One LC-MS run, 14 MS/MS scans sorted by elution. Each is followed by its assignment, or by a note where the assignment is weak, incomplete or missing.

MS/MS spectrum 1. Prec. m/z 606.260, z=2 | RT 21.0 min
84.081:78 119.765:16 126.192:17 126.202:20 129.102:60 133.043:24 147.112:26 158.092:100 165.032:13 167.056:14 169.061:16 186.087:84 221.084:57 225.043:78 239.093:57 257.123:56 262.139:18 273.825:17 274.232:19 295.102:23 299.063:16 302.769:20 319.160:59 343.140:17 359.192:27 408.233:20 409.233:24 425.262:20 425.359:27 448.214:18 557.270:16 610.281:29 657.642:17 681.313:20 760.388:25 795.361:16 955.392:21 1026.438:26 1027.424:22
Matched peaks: a2 = 158.092, b2 = 186.087, Imm-K-NH3 = 84.081, y1-H2O = 129.102, y3 = 319.160, b3 = 257.123, y5 = 610.281, y9 = 1026.438, y1 = 147.112, Imm-C(cam) = 133.043, y8 = 955.392, y6 = 681.313, b2-NH3 = 169.061, y7 = 795.361
Likeliest peptide: NAAC(+57.02)NAYQN(+0.98)GK
Est. probability: 0.90
Elemental formula: C48H74N16O19S
Intensity explained: 50%
Order not shown by the fragments: N1-A2, Y7-Q8, N9-G10

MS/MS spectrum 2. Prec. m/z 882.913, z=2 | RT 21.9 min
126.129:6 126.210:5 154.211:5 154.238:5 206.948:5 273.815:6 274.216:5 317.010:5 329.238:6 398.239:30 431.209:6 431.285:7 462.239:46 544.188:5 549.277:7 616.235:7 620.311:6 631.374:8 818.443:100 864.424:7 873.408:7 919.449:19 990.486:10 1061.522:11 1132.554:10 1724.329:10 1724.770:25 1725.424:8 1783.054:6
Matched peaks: y9 = 919.449, y11 = 1061.522, y10 = 990.486, y12 = 1132.554, p-H2O(2+) = 873.408, y4-NH3 = 431.209
Likeliest peptide: QSSSGGGAAAAGQTGQATEK with an M+1 precursor
Est. probability: 0.60

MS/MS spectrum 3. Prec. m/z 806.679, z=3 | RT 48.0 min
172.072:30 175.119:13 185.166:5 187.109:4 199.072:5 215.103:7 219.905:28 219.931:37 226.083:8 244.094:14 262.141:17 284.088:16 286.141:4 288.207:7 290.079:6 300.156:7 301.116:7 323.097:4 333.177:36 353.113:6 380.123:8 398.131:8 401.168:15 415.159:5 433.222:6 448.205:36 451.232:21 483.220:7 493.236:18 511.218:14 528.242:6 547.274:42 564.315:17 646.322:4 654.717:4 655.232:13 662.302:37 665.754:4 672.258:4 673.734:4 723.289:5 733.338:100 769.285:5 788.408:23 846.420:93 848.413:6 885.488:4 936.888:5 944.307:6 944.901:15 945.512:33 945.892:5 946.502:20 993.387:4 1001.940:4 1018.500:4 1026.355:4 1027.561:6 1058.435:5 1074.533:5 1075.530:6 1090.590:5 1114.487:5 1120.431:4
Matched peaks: y7 = 733.338, y8 = 846.420, y5 = 547.274, y6 = 662.302, y3 = 333.177, y4 = 448.205, b2 = 172.072, y2 = 262.141, b3-NH3 = 284.088, y16(2+) = 944.901, int(ADVD) = 401.168, int(NE) = 244.094, b5-NH3 = 511.218, b4-NH3 = 398.131, int(NE-H2O) = 226.083, int(IAD) = 300.156, int(DV) = 215.103, b3 = 301.116, y10 iso1 = 1075.530, b5 = 528.242, b4 = 415.159, y10 = 1074.533, int(ADV) = 286.141, int(DV-CO) = 187.109
Likeliest peptide: GNENLC(+57.02)NHENC(+57.02)EVIADVDADK with an M+2 precursor
Est. probability: 0.98
Elemental formula: C95H150N30O40S2
Intensity explained: 59%
Order not shown by the fragments: G1-N2, C6-C11, E12-V13, D20-K21

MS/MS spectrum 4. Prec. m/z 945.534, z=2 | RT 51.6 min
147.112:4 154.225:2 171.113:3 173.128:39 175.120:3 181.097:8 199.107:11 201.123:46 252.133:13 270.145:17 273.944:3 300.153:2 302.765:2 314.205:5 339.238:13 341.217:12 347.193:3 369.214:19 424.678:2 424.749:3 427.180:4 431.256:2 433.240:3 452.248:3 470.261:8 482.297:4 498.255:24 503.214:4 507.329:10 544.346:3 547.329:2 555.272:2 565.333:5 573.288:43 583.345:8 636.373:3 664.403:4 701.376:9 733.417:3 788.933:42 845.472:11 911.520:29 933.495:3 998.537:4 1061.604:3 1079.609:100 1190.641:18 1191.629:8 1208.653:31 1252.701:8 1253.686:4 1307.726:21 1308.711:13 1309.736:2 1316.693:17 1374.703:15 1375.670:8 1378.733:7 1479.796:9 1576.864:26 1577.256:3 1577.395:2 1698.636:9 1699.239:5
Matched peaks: y10 = 1079.609, b2 = 201.123, y5 = 573.288, y15(2+) = 788.933, a2 = 173.128, y11 = 1208.653, y8 = 911.520, y15 = 1576.864, int(PTAVE) = 498.255, y12 = 1307.726, int(PTAV) = 369.214, y11-H2O = 1190.641, int(PTA) = 270.145, int(PTA-H2O) = 252.133, int(PLK) = 339.238, y16(2+) = 845.472, int(PT) = 199.107, int(PAPLK) = 507.329, y6 = 701.376, y14 = 1479.796, int(PT-H2O) = 181.097, b6 = 583.345, y11-NH3 = 1191.629, b3 = 314.205, b6-H2O = 565.333, y1 = 147.112, int(PEAE) = 427.180, b7-H2O = 664.403, y3 = 347.193, int(AV) = 171.113, int(PLKPEA) = 636.373, y10-H2O = 1061.604, int(AVE) = 300.153, y5-H2O = 555.272
Likeliest peptide: TVLPTAVEPAPLKPEAEK
Est. probability: 0.98
Elemental formula: C86H144N20O27
Intensity explained: 79%
Order not shown by the fragments: T1-V2, T5-A6, P9-A10, P11-L12, P14-E15, A16-E17

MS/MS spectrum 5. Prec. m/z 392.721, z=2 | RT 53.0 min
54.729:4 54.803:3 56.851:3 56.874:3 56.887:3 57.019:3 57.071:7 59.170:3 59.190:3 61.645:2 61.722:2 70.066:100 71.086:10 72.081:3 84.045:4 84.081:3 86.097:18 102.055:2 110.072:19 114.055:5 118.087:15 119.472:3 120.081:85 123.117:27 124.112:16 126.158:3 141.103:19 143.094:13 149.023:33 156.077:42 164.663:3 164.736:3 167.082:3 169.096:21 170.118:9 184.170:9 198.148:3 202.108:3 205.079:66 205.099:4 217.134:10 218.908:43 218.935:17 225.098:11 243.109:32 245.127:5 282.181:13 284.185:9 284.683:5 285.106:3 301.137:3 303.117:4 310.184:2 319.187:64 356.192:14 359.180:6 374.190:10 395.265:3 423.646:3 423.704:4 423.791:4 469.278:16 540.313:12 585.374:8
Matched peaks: Imm-P = 70.066, Imm-F = 120.081, y6(2+) = 319.187, y1 = 156.077, y2 = 243.109, int(PA) = 169.096, Imm-H = 110.072, int(PA-CO) = 141.103, Imm-L/I = 86.097, y4 = 469.278, y3 = 356.192, int(PAL) = 282.181, y5 = 540.313, y2-H2O = 225.098, a2 = 217.134, b2 = 245.127, int(PALL) = 395.265, y6-H2O(2+) = 310.184
Likeliest peptide: FPALLSH
Est. probability: 0.99
Elemental formula: C38H57N9O9
Intensity explained: 55%
Order not shown by the fragments: none

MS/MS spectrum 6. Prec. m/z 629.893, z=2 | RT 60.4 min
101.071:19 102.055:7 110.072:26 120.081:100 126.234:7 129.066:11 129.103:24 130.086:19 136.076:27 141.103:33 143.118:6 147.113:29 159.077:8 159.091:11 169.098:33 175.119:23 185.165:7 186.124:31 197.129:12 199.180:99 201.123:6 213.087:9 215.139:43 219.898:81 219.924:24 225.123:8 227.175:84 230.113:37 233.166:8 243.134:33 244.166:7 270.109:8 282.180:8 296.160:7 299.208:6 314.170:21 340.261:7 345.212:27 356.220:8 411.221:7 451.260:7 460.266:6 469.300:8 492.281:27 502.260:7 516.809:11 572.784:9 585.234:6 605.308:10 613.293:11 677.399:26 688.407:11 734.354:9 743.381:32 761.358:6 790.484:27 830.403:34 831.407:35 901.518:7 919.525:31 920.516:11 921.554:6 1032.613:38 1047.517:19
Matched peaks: Imm-F = 120.081, a2 = 199.180, b2 = 227.175, int(LE-CO) = 215.139, y8 = 1032.613, int(LE) = 243.134, y7 = 919.525, y1 = 147.113, y3 = 345.212, y6 = 790.484, y4 = 492.281, y5 = 677.399, y1-H2O = 129.103, y1-NH3 = 130.086, y8(2+) = 516.809, int(LLE) = 356.220, b4 = 469.300, int(LE-H2O) = 225.123, Imm-E = 102.055, y7-H2O = 901.518, b3 = 340.261, y7-H2O(2+) = 451.260, y7(2+) = 460.266, int(IK(+57.02)) = 299.208
Likeliest peptide: ILLEIK(+57.02)FPTK
Est. probability: 0.90
Elemental formula: C61H103N13O15
Intensity explained: 50%
Order not shown by the fragments: P8-T9

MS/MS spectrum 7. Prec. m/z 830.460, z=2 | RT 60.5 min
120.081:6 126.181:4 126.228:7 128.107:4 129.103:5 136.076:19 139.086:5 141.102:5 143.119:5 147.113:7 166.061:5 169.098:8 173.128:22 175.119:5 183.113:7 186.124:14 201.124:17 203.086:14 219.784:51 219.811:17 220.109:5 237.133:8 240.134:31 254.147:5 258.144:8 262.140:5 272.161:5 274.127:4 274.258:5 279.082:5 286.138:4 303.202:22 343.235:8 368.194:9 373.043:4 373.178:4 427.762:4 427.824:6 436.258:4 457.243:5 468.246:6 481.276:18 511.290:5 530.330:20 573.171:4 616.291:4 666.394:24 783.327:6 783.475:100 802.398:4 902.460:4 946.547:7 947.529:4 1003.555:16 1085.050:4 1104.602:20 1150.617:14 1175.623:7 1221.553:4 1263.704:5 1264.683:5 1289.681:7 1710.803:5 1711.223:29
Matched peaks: y7 = 783.475, b3-H2O = 240.134, int(PGVNLK(+57.02)) = 666.394, a2 = 173.128, y2 = 303.202, y10 = 1104.602, y4 = 530.330, Imm-Y = 136.076, int(PGVNL) = 481.276, b2 = 201.124, y9 = 1003.555, int(PGVN) = 368.194, b3 = 258.144, b2-H2O = 183.113, y12 = 1289.681, b5-NH3 = 468.246, int(TGL) = 272.161, int(PGV) = 254.147
Likeliest peptide: VTGLNATGYPGVNLK(+57.02)V
Est. probability: 0.75

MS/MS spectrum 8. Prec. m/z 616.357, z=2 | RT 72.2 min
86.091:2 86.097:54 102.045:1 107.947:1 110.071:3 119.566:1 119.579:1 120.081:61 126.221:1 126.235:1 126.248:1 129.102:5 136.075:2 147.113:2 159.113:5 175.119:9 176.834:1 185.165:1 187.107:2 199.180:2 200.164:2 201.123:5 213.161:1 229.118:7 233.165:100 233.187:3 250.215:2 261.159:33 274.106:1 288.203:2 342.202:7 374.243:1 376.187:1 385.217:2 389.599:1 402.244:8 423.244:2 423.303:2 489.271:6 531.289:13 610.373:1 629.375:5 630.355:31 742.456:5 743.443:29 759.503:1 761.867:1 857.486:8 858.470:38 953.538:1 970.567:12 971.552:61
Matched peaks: a2 = 233.165, y8 = 971.552, Imm-F = 120.081, Imm-L/I = 86.097, y7 = 858.470, b2 = 261.159, y5 = 630.355, y6 = 743.443, y4 = 531.289, y1 = 175.119, y3 = 402.244, int(ILD) = 342.202, int(LD) = 229.118, b4 = 489.271, int(LD-CO) = 201.123, y3-NH3 = 385.217, y2 = 288.203, int(IV-CO) = 185.165, b3 = 374.243, y8-H2O = 953.538, int(IV) = 213.161
Likeliest peptide: FILDIVQ(+0.98)NIR
Est. probability: 0.98
Elemental formula: C57H94N14O16
Intensity explained: 86%
Order not shown by the fragments: F1-I2

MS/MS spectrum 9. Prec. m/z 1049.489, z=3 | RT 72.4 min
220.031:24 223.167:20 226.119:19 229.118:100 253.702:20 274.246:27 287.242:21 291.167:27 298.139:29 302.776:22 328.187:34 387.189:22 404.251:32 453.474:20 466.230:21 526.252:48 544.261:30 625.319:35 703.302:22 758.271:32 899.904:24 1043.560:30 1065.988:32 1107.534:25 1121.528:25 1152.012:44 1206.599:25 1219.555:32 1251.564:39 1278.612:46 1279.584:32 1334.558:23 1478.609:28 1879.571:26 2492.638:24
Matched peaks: b2 = 229.118, b5-H2O = 526.252, y12 = 1278.612, y22(2+) = 1152.012, y24(2+) = 1251.564, b6-H2O = 625.319, b3 = 328.187, y20(2+) = 1065.988, y4 = 404.251, b5 = 544.261, y3 = 291.167, int(DTVA) = 387.189
Likeliest peptide: DLVDTVAQGDYDIGAAFDGDGDRNM(+15.99)IIGSK with an M+2 precursor
Est. probability: 0.90
Elemental formula: C132H206N36O51S
Intensity explained: 46%
Order not shown by the fragments: D1-L2, D4-T5, A7-Q8, G9-D10, Y11-D18, G19-I26, G28-K30

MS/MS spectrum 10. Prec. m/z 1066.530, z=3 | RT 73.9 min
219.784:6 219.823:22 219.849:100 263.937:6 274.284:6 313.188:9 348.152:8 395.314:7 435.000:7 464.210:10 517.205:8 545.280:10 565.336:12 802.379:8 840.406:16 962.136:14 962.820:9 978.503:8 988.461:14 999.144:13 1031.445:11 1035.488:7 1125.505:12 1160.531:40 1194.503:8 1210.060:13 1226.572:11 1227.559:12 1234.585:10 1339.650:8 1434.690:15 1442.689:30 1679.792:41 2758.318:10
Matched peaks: y13 = 1679.792, y18(2+) = 1160.531, y24(2+) = 1442.689, y13(2+) = 840.406, y24(3+) = 962.136, y7 = 988.461, y19(2+) = 1210.060, int(PTGPLV) = 565.336, y8 = 1125.505, y9 = 1226.572, y4 = 545.280, b3 = 313.188, y10 = 1339.650, y6 = 802.379
Likeliest peptide: ALQPTGPLVNSEFYPGWLTHWQEQNQR with an M+1 precursor
Est. probability: 0.90
Elemental formula: C146H210N40O42
Intensity explained: 46%
Order not shown by the fragments: A1-Q3, P4-L8, N10-Y14, P15-W17, Q22-E23, Q24-R27

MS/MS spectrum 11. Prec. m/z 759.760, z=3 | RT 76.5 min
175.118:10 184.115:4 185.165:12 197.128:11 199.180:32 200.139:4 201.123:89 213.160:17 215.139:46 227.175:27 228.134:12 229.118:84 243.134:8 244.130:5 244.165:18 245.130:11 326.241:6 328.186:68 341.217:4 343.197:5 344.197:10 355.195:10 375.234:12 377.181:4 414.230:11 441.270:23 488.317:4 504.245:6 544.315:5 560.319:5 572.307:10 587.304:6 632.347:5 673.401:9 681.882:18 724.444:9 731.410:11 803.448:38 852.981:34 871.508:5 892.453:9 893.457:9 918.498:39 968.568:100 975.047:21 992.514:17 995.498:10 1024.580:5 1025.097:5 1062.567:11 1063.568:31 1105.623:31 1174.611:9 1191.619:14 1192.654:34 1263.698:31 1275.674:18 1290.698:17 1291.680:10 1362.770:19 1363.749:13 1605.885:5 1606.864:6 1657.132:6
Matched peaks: y8 = 968.568, a2 = 201.123, b2 = 229.118, b3 = 328.186, y17(2+) = 918.498, y15(2+) = 803.448, y16(2+) = 852.981, y10 = 1192.654, y9 = 1105.623, y11 = 1263.698, b4 = 441.270, y18(2+) = 975.047, y12 = 1362.770, y12(2+) = 681.882, b13-H2O = 1290.698, int(IV) = 213.160, int(IV-CO) = 185.165, y3 = 375.234, y13(2+) = 731.410, int(LM) = 245.130, y1 = 175.118, b5 = 572.307, int(VLM) = 344.197, y6 = 724.444, int(IVL) = 326.241, y7 = 871.508, y11(2+) = 632.347, y19(2+) = 1024.580, int(VSG) = 244.130, y9-H2O(2+) = 544.315, y15 = 1605.885, int(VSGV) = 343.197, y4 = 488.317
Likeliest peptide: DIVLMVSGVVASHPFHVISLR with an M+1 precursor
Est. probability: 0.99
Elemental formula: C104H170N28O27S
Intensity explained: 67%
Order not shown by the fragments: D1-I2, S7-G8, H16-V17, S19-L20

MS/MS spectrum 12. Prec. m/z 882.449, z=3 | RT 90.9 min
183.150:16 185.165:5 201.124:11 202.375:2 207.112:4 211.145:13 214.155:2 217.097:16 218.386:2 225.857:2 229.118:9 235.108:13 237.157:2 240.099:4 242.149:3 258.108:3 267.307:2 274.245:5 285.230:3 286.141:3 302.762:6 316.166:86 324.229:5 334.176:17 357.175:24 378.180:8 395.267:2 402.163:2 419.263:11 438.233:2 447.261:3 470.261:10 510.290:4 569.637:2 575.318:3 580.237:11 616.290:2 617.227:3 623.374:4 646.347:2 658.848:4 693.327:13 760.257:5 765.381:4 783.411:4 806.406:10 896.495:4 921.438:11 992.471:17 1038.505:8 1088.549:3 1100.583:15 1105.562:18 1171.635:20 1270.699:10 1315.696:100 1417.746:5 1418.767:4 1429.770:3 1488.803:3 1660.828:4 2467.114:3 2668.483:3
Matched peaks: b3 = 357.175, y10 = 1171.635, y9 = 1100.583, a2 = 201.124, b4 = 470.261, y11 = 1270.699, b2 = 229.118, y20(2+) = 1038.505, y12 = 1417.746, y7 = 896.495, y15 = 1660.828, y6 = 783.411, y13 = 1488.803, y4 = 575.318, int(VDA) = 286.141, y5 = 646.347
Likeliest peptide: VEQLVDATGAGDAFVAGFLHAWLEK with an M+1 precursor
Est. probability: 0.99
Elemental formula: C122H182N30O36
Intensity explained: 22%
Order not shown by the fragments: V1-E2, D6-A10, G11-D12, G17-F18, W22-K25

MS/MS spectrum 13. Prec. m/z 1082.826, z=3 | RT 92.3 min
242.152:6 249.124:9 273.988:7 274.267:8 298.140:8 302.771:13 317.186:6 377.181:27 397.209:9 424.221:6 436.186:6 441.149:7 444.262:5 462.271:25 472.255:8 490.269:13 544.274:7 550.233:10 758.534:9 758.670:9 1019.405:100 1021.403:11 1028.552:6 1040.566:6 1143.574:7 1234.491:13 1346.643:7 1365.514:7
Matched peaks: y8 = 1019.405, b4 = 377.181, a5 = 462.271, y10 = 1234.491, b5 = 490.269, y4 = 550.233, b2 = 249.124, int(GIPE) = 397.209, b5-H2O = 472.255, int(PEA) = 298.140, int(PEAVF) = 544.274, y11 = 1365.514, y3 = 436.186, int(AGI) = 242.152
Likeliest peptide: TFAGIPEAVFLEEIDTFMSQPENENC(+57.02)EK with an M+1 precursor
Est. probability: 0.90
Elemental formula: C142H213N33O50S2
Intensity explained: 70%
Order not shown by the fragments: T1-F2, A3-G4, P6-F17, S19-Q20, P21-E24, C26-K28

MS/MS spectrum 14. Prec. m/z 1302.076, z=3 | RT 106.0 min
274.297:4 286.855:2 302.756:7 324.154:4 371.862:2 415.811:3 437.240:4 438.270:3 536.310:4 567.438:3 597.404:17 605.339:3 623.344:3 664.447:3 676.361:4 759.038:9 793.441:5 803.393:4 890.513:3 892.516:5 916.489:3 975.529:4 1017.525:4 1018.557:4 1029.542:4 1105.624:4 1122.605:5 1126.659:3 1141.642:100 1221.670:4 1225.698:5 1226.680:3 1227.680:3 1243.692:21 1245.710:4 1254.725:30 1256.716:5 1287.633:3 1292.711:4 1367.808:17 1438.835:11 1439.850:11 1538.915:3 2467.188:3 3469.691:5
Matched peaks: y10 = 1141.642, y11 = 1254.725, b11 = 1243.692, y5 = 597.404, y12 = 1367.808, y13 iso1 = 1439.850, y13 = 1438.835, b11-H2O = 1225.698, int(PPEL) = 437.240, int(PPELV) = 536.310, b9 = 1029.542, int(PPE) = 324.154, b11-NH3 iso1 = 1227.680, int(PPELVS) = 623.344, int(LPLN) = 438.270, b11-NH3 = 1226.680, b6 = 664.447
Likeliest peptide: LLPLNLSYDITPPELVSAVVTEVAILPC(+57.02)TSVPVILR with an M+2 precursor
Est. probability: 0.60

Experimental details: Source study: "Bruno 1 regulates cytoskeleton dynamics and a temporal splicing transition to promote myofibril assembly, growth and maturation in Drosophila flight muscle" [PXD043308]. This one is from Drosophila melanogaster. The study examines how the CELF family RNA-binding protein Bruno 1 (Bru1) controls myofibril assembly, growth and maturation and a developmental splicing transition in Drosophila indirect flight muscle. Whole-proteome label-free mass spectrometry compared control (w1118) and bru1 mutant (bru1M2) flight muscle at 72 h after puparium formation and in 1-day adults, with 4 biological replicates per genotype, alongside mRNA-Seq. Conditions of this sample: material: flight muscle. Enzymatic digestion was performed using trypsin. The instrument in this experiment was Q Exactive HF; ions were fragmented by HCD.